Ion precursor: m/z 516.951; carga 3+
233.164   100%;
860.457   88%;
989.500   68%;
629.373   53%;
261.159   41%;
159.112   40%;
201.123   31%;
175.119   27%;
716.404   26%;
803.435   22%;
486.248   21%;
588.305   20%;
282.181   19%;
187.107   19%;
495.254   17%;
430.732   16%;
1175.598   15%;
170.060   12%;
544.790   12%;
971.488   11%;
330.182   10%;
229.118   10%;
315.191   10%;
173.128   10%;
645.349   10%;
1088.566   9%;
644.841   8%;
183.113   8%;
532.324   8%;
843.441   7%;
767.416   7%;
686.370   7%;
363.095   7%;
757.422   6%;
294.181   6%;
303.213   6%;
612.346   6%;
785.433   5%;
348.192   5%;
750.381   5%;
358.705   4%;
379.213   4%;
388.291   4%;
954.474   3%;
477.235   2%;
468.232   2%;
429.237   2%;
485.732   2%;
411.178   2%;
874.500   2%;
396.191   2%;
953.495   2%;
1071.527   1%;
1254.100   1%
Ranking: {"LFLSVEGSSPTQKR": "99%"}
Molecular formula: C68H113N19O22
Share of listed intensity explained: 88%
Backbone bonds with an ion: 11 of 13
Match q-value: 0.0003
Order not shown by the fragments: L1-F2, T11-Q12
Labelled peaks: [(159.112, "internal SV-CO"), (173.128, "internal LS-CO"), (175.119, "y1+"), (183.113, "internal LS-H2O"), (187.107, "internal SV"), (201.123, "internal LS"), (229.118, "internal VE"), (233.164, "a2+"), (261.159, "b2+"), (303.213, "y2+"), (315.191, "y5++"), (330.182, "internal FLS-H2O"), (348.192, "internal FLS"), (358.705, "y6++"), (429.237, "internal LSVE"), (430.732, "y8++"), (486.248, "y9-H2O++"), (495.254, "y9++"), (532.324, "y4+"), (544.790, "y10++"), (588.305, "y11++"), (612.346, "y5-NH3+"), (629.373, "y5+"), (644.841, "y12++"), (645.349, "y12++ iso1"), (716.404, "y6+"), (785.433, "y7-H2O+"), (803.435, "y7+"), (860.457, "y8+"), (971.488, "y9-H2O+"), (989.500, "y9+"), (1088.566, "y10+"), (1175.598, "y11+")]

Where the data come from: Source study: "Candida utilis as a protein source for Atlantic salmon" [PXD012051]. The sample analysed here came from Salmo salar. Digestion of the proteins employed trypsin. Instrument | Q Exactive.